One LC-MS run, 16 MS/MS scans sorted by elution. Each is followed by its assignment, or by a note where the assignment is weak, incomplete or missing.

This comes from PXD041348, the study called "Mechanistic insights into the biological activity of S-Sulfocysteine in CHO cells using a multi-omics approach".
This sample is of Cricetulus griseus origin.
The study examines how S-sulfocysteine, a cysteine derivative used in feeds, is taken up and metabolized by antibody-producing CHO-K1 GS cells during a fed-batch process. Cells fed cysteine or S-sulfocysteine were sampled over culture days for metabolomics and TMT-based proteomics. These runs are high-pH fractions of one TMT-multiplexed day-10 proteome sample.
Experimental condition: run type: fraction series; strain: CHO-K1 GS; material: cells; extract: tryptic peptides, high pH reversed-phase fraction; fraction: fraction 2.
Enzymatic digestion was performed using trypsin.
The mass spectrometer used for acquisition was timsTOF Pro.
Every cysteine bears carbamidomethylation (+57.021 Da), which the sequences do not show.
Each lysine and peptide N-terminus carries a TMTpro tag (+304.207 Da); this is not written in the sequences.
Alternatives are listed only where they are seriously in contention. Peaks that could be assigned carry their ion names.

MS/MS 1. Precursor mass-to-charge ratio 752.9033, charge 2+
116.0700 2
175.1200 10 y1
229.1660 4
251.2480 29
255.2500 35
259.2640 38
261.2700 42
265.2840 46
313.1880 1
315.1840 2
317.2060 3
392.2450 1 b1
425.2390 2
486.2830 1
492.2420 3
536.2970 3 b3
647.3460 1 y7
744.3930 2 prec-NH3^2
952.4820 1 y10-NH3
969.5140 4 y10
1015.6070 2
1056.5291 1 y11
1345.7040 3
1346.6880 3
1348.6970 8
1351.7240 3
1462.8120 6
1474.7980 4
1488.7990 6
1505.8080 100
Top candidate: SGSPPQSAGASVR
Match confidence: very likely, 90%
Not ruled out: -
Calculated monoisotopic mass: 1503.7966 Da
Precursor error: -3.0 ppm
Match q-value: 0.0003
Species: Cricetulus griseus

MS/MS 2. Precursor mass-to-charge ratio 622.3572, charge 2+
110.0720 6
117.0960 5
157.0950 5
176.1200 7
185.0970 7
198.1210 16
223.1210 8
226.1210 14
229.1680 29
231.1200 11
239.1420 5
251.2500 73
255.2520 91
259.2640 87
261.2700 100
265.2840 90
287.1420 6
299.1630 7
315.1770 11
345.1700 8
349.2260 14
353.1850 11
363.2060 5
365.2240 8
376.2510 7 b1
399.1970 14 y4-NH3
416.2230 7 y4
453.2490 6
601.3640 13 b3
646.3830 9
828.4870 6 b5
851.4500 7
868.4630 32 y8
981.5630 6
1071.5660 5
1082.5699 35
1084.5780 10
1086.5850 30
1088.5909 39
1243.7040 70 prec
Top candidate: APQVQPSGR
Match confidence: very likely, 90%
Not ruled out: -
Calculated monoisotopic mass: 1242.7005 Da
Precursor error: -0.5 ppm
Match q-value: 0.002

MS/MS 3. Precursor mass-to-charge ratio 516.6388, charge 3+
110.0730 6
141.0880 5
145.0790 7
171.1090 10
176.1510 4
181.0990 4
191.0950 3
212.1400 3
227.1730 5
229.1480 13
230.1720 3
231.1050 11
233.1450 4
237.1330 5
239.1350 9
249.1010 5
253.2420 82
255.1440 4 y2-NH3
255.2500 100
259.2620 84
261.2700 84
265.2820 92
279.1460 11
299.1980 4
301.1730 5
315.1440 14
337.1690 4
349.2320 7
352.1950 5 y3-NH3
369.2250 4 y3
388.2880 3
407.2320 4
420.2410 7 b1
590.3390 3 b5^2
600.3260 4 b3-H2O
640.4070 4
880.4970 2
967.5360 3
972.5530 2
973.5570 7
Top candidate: DPTEKPPR
Match confidence: very likely, 90%
Not ruled out: -
Calculated monoisotopic mass: 1546.8964 Da
Precursor error: -1.2 ppm
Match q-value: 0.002

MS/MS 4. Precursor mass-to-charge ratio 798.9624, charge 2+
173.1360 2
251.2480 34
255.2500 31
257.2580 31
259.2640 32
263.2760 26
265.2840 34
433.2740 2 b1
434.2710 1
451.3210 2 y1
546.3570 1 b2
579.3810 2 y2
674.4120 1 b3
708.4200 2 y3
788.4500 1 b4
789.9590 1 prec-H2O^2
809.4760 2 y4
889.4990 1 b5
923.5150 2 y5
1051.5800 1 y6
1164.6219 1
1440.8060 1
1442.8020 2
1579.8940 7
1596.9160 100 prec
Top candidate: QIQNTEQK
Match confidence: very likely, 90%
Not ruled out: -
Calculated monoisotopic mass: 1595.9128 Da
Precursor error: -1.6 ppm
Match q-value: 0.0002

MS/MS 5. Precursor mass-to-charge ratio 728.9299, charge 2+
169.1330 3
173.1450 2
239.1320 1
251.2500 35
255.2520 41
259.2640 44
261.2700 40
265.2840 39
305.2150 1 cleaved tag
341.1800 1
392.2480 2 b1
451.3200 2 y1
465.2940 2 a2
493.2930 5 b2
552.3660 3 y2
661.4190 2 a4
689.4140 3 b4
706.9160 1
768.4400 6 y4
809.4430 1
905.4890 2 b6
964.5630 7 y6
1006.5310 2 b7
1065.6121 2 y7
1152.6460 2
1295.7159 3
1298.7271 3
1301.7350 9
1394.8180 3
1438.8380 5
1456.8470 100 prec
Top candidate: STPVSETK
Match confidence: very likely, 90%
Not ruled out: -
Calculated monoisotopic mass: 1455.8430 Da
Precursor error: +1.5 ppm
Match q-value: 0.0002

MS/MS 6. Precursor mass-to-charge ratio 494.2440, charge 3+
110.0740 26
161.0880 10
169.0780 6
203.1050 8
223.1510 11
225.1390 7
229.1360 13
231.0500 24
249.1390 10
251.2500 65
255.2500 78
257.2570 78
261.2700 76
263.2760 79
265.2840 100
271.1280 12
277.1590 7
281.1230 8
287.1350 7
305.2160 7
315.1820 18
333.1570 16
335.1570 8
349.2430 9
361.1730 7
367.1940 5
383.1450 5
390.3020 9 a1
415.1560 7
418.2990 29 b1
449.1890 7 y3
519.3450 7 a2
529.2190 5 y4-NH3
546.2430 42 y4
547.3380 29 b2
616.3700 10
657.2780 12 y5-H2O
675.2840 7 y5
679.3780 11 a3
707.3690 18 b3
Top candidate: LECVEPNCR
Match confidence: near certain, 99%
Not ruled out: -
Calculated monoisotopic mass: 1479.7135 Da
Precursor error: -2.2 ppm
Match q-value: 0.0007

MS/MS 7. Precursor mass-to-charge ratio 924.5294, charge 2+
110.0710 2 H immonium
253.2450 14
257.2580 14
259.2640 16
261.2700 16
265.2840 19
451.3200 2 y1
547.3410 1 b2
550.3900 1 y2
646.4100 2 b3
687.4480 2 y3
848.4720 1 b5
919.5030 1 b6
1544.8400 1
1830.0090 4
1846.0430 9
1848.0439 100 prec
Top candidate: ELVSDANQHVK
Match confidence: very likely, 90%
Not ruled out: -
Calculated monoisotopic mass: 1847.0398 Da
Precursor error: +2.4 ppm
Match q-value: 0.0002

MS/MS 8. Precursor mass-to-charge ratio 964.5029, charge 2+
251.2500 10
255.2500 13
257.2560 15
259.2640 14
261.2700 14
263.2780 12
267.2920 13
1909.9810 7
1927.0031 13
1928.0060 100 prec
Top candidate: DCPLNTEAASNK
Match confidence: toss-up, 60%
Not ruled out: none of these (toss-up, 40%)

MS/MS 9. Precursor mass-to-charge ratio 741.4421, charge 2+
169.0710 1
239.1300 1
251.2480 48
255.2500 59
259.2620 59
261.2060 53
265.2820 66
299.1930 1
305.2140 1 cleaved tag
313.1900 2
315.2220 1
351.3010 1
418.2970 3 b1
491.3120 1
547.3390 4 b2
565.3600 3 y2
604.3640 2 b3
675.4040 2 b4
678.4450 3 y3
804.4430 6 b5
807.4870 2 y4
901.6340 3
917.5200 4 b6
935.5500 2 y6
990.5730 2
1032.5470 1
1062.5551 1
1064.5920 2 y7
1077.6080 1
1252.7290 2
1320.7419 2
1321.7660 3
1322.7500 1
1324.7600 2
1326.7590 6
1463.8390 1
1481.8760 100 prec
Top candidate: LEGAEINK
Match confidence: very likely, 90%
Not ruled out: -
Calculated monoisotopic mass: 1480.8746 Da
Precursor error: -3.4 ppm
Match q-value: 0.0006

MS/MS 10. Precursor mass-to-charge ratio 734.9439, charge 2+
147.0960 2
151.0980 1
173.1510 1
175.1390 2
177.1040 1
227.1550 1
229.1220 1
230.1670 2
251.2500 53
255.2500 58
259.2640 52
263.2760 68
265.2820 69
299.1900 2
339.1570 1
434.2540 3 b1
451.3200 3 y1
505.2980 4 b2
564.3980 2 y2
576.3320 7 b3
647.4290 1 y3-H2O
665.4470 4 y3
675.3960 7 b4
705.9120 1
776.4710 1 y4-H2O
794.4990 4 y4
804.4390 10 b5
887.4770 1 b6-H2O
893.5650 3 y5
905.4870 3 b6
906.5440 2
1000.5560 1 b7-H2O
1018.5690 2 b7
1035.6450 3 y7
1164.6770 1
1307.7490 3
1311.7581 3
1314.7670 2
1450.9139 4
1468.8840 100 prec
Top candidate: EAAVETLK
Match confidence: very likely, 90%
Not ruled out: -
Calculated monoisotopic mass: 1467.8794 Da
Precursor error: -4.2 ppm
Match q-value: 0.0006
Species: Cricetulus griseus

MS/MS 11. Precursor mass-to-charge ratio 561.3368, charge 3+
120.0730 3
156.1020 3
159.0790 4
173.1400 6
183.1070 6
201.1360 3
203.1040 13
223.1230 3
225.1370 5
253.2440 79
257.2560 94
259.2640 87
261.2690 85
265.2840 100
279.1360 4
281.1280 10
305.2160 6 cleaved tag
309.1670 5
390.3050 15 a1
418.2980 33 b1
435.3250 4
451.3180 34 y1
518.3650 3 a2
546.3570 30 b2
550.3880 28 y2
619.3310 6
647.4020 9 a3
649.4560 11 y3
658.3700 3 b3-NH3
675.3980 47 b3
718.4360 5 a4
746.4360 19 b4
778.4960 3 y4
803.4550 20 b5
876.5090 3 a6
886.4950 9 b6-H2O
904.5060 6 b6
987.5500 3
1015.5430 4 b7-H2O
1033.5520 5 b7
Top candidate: IQEAGTEVVK
Match confidence: near certain, 99%
Not ruled out: -
Calculated monoisotopic mass: 1680.9907 Da
Precursor error: -1.3 ppm
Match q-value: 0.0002

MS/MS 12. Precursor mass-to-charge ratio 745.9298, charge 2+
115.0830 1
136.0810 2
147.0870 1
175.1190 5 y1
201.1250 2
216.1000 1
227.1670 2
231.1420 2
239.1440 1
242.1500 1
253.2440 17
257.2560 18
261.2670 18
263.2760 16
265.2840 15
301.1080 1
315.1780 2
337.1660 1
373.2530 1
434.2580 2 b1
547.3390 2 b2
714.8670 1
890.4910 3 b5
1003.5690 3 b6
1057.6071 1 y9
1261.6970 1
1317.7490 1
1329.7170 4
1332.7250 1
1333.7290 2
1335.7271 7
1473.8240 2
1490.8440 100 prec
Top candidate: ELQSQILEAR
Match confidence: very likely, 90%
Not ruled out: -
Calculated monoisotopic mass: 1489.8425 Da
Precursor error: +1.7 ppm
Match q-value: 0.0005
Species: Cricetulus griseus

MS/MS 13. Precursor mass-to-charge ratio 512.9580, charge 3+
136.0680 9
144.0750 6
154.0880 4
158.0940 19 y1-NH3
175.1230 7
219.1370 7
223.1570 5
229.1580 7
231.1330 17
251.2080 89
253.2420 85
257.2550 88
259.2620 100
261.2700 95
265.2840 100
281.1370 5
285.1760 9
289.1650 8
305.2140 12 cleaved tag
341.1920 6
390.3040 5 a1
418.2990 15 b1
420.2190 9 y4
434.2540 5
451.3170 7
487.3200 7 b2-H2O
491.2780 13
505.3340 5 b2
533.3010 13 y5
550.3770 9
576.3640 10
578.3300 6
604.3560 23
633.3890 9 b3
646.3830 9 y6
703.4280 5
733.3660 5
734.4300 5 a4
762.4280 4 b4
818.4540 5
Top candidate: LSQEEILGSTR
Match confidence: very likely, 90%
Not ruled out: -
Calculated monoisotopic mass: 1535.8480 Da
Precursor error: +2.7 ppm
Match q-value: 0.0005

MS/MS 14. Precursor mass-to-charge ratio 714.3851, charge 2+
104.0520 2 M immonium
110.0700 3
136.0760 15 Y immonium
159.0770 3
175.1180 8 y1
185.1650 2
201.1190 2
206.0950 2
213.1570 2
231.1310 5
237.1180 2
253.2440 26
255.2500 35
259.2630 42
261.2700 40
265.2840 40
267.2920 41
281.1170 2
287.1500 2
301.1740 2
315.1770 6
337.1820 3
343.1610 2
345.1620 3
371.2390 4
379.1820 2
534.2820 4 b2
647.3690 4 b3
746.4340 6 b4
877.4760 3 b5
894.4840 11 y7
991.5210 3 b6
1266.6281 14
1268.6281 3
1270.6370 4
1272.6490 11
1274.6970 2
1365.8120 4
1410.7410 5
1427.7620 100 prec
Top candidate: NDLVMNVYR
Match confidence: very likely, 90%
Not ruled out: -
Calculated monoisotopic mass: 1426.7563 Da
Precursor error: -0.5 ppm
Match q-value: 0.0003

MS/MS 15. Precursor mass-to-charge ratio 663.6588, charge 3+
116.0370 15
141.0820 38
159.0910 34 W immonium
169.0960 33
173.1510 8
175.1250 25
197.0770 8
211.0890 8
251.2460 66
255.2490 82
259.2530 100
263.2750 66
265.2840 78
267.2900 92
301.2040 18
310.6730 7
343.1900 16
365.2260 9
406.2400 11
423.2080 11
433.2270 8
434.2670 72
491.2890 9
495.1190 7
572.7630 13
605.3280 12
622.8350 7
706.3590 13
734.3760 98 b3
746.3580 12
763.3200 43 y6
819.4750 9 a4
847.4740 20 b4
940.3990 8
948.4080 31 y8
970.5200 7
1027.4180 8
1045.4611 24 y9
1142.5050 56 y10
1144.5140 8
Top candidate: EWNLPPNAPACMER
Match confidence: very likely, 90%
Not ruled out: -
Calculated monoisotopic mass: 1987.9569 Da
Precursor error: -1.2 ppm
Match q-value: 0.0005

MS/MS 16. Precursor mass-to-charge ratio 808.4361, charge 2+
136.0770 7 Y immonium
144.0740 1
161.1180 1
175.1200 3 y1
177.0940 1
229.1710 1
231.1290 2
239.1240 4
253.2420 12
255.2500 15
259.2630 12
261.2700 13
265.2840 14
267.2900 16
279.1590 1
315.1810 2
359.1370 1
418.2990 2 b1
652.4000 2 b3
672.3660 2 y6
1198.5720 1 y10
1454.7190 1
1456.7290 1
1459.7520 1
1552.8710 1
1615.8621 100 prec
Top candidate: LSFYETGEIPR
Match confidence: very likely, 90%
Not ruled out: -
Calculated monoisotopic mass: 1614.8578 Da
Precursor error: -0.1 ppm
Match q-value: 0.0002
Species: Cricetulus griseus